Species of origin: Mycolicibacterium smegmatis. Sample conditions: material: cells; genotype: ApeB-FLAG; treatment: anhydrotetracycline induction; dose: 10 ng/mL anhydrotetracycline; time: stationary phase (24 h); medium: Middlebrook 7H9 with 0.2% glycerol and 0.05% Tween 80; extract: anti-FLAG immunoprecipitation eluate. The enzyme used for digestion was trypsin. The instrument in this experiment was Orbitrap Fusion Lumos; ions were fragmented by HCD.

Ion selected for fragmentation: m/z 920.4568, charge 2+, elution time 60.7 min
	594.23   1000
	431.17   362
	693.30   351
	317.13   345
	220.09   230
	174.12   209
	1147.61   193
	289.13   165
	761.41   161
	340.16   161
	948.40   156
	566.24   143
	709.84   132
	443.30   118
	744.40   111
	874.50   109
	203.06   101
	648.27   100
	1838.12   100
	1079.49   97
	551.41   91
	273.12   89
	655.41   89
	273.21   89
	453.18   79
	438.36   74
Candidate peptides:
1) (+57.02)-VC(+57.02)NYVSWIKQTIASN: probable
Modified residues: carbamidomethylation on the N-terminus and carbamidomethylation on C2 | Elemental formula: C81H126N22O25S | Mass error: +0.3 ppm | Bonds covered: 7 of 14 | From protein: Serine protease 1 (PRSS1, P00760) | Species: Bos taurus | Neutral mass: 1838.899 Da | Order taken from the database: V1-C2, S6-W7, K9-A13, S14-N15
Peak identities: 220.09: y2 | 761.41: y7 | 874.50: y8 | 1147.61: y10 | 317.13: b2 | 431.17: b3 | 594.23: b4 | 693.30: b5 | 1079.49: b8 | 203.06: y2-17 | 273.12: y3-18 | 948.40: b7-18 | 709.84: b11-18(2+) | 289.13: a2 | 566.24: a4